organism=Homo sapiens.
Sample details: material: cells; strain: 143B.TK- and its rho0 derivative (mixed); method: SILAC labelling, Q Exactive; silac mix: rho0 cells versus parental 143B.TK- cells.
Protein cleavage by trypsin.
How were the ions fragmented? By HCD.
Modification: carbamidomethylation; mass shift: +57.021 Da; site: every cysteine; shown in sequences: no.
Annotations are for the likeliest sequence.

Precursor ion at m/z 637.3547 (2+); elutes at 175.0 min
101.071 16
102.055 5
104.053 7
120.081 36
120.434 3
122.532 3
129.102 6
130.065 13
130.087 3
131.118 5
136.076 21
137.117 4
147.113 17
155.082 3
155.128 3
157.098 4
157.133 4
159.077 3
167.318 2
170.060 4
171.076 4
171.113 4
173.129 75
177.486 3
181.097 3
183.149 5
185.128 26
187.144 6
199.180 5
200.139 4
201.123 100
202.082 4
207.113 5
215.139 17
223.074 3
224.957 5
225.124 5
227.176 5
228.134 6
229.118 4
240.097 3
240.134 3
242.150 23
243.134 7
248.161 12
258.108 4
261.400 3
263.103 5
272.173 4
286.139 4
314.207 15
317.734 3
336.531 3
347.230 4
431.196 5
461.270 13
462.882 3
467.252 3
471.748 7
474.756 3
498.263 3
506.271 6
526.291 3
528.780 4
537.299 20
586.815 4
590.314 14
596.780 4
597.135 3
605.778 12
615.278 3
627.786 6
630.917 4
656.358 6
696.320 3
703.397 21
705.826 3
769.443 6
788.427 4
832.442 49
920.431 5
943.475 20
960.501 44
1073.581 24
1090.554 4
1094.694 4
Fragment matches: 201.12 = b2, 173.13 = a2, 832.44 = y7, 960.50 = y8, 1073.58 = y9, 242.15 = LQ internal, 703.40 = y6, 537.30 = y9²⁺, 943.48 = y8-NH3, 215.14 = Q[Deamidated]L-CO internal, 147.11 = y1, 101.07 = Q immonium, 314.21 = b3, 590.31 = y5, 461.27 = y4, 248.16 = y2, 243.13 = Q[Deamidated]L internal, 471.75 = y8-H2O²⁺, 129.10 = y1-H2O, 227.18 = LL internal, 199.18 = LL-CO internal, 102.06 = E immonium, 258.11 = QQ[Deamidated] internal, 528.78 = y9-NH3²⁺, 347.23 = y3, 130.09 = y1-NH3
Likeliest peptide: SLLQQ[Deamidated]LENVTK, 99%
PTMs: deamidation on Q5
Matched intensity: 62%
Backbone bonds with an ion: 9 of 10
Protein match: E3 ubiquitin-protein ligase TRIM33 (TRIM33, Q9UPN9)
Protein positions: 379-389
Protein's organism: Homo sapiens
Residues the ladder does not order: S1-L2